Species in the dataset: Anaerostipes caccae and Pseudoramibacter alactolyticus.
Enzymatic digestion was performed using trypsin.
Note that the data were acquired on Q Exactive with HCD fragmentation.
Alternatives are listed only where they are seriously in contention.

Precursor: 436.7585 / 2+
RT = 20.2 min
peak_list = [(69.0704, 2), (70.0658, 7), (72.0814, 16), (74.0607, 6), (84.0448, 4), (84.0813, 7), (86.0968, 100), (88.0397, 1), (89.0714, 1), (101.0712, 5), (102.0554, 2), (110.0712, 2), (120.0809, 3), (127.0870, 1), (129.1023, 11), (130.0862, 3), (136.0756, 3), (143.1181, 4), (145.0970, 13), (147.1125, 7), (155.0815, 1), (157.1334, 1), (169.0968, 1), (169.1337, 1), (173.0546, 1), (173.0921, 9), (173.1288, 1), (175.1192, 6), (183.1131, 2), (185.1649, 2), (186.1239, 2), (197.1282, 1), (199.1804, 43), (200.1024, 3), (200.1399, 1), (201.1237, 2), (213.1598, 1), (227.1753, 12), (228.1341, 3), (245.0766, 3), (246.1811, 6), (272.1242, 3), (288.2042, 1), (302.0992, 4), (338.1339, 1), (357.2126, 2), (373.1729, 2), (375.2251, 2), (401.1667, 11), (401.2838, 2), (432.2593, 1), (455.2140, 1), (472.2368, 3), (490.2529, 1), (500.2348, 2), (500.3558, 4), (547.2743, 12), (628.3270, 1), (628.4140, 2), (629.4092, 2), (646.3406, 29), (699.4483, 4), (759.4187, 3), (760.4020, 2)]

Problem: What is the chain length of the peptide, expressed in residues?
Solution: 8 residues in total.

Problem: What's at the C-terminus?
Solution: K = lysine.

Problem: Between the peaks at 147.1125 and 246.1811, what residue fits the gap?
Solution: Difference 99.0686, in line with valine (V) (residue mass 99.0684).

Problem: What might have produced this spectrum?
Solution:
  LIVGDEVK, probability 0.99

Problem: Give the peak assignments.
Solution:
| m/z | ion |
|---|---|
| 86.0968 | immonium L/I |
| 199.1804 | a2 |
| 646.3406 | y6 |
| 72.0814 | immonium V |
| 547.2743 | y5 |
| 227.1753 | b2 |
| 401.1667 | internal VGDE |
| 129.1023 | y1-H2O |
| 147.1125 | y1 |
| 84.0813 | immonium K-NH3 |
| 246.1811 | y2 |
| 302.0992 | internal GDE |
| 84.0448 | immonium E-H2O |
| 472.2368 | y4-H2O |
| 272.1242 | internal VGD |
| 759.4187 | y7 |
| 130.0862 | y1-NH3 |
| 245.0766 | internal DE |
| 357.2126 | y3-H2O |
| 375.2251 | y3 |
| 185.1649 | internal IV-CO |
| 102.0554 | immonium E |
| 490.2529 | y4 |
| 173.0546 | internal GD |
| 88.0397 | immonium D |
| 213.1598 | internal IV |
| 628.3270 | y6-H2O |

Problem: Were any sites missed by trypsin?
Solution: No, none.

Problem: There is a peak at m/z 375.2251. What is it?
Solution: What appears at m/z 375.2251 is y3, namely the last 3 residues (EVK), charge 1+.